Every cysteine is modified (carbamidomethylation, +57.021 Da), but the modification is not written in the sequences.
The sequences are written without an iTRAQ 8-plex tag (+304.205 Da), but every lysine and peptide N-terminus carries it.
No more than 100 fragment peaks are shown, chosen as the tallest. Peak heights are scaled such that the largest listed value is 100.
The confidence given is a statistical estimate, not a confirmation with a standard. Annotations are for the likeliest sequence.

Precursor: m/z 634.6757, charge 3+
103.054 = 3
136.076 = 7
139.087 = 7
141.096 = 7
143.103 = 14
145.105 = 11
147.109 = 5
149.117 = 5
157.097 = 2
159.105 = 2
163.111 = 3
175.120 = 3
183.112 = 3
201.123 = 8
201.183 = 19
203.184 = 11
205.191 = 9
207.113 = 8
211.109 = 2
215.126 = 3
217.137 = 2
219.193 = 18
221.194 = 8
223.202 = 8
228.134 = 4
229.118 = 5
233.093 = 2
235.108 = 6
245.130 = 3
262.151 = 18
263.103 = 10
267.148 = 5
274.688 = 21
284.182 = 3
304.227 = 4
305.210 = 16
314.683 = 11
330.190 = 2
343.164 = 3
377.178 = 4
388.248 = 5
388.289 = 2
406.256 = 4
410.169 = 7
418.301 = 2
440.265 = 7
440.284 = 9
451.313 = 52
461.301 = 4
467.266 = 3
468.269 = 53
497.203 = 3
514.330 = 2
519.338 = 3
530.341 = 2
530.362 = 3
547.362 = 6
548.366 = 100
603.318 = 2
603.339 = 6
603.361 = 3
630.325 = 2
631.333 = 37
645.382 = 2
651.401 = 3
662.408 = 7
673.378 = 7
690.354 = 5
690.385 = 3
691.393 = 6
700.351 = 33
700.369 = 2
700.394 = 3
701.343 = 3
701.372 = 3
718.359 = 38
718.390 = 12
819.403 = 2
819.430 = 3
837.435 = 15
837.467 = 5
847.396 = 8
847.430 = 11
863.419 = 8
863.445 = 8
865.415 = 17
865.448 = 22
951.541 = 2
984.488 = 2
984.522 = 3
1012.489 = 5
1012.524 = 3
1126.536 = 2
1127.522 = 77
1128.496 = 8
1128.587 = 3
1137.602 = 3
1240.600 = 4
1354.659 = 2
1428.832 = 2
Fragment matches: imm(Y) at 136.076, internal-DL-CO at 201.123, internal-LN at 228.134, internal-DL at 229.118, y2++ at 274.688, whole tag at 305.210, y4++ at 388.248, internal-FFD at 410.169, a1 at 440.284, y1 at 451.313, b1 at 468.269, y2 at 548.366, a2 at 603.339, b2 at 631.333, y3-NH3 at 645.382, y3 at 662.408, a3 at 690.385, b3-H2O at 700.369, b3 at 718.359, a4 at 837.435, b4-H2O at 847.430, b4 at 865.448, b5 at 1012.489, b6 at 1127.522, b7 at 1240.600, b8 at 1354.659
First choice: YYSFFDLNPK (confident)
Mods: only the fixed ones
Monoisotopic mass: 1901.0185 Da
Intensity explained: 54%
Backbone bonds with an ion: 9 of 9
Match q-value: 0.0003
Order not shown by the fragments: none

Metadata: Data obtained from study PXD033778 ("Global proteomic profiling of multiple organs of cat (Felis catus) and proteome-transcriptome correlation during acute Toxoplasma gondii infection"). The biological material was derived from Felis catus. Experimental condition: time: 7 days post-infection. Protease: trypsin. Mass spectrometer used: TripleTOF 5600.